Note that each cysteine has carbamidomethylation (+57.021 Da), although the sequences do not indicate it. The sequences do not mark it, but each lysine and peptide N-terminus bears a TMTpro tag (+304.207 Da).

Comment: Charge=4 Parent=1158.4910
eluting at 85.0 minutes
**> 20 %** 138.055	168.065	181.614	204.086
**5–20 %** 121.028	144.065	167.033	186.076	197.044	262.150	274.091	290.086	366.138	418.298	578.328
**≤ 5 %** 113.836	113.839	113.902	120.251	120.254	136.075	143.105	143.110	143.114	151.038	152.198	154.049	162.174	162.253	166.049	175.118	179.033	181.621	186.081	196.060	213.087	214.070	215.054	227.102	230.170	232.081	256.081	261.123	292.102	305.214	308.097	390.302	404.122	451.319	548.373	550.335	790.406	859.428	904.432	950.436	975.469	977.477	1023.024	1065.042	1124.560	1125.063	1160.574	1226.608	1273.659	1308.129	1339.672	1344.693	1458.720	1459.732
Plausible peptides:
- LCPDCPLLAPLN(HexNAc5Hex6NeuAc1NeuGc1)DSR	probable
Modified residues: an N-glycan of composition HexNAc5Hex6NeuAc1NeuGc1 on N12; Calculated mass: 4629.9402 Da; Intensity explained: 74%; Organism: Bos taurus; Residues whose order the peaks leave open: P3-D4, P6-L7, P10-D13
Fragment assignments:
ion	m/z
oxonium HexNAc fragment	138.055
oxonium HexNAc	204.086
oxonium HexNAc-2H2O	168.065
oxonium HexHexNAc	366.138
oxonium HexNAc-H2O	186.076
oxonium NeuAc-H2O	274.091
b1	418.298
b2	578.328
oxonium NeuGc-H2O	290.086
oxonium HexNAc fragment	144.065
y2	262.150
Y1++ isotope	1125.063
b4	790.406
oxonium NeuAc	292.102
b5	950.436
whole tag	305.214
a1	390.302
Y1++	1124.560
b8	1273.659
b9	1344.693
oxonium NeuGc	308.097
int. PD	213.087
Y0++	1023.024
b7	1160.574
y1	175.118
a2	550.335

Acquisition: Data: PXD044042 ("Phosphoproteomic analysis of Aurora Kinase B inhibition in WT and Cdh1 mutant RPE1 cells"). Material from Homo sapiens was analysed. The study asks how inhibition of Aurora kinase B with barasertib changes protein phosphorylation in wild-type and Cdh1 mutant RPE1 cells. Conditions were multiplexed with TMT16 labelling, and phosphopeptides were enriched and analysed; both runs hold the pooled labelled mix. Sample details: strain: RPE1; material: cells; tmt mix: wild type and Cdh1 mutant, barasertib and untreated. Enzyme used for proteolysis: trypsin. The spectra come from Orbitrap Eclipse, and fragmentation was by HCD.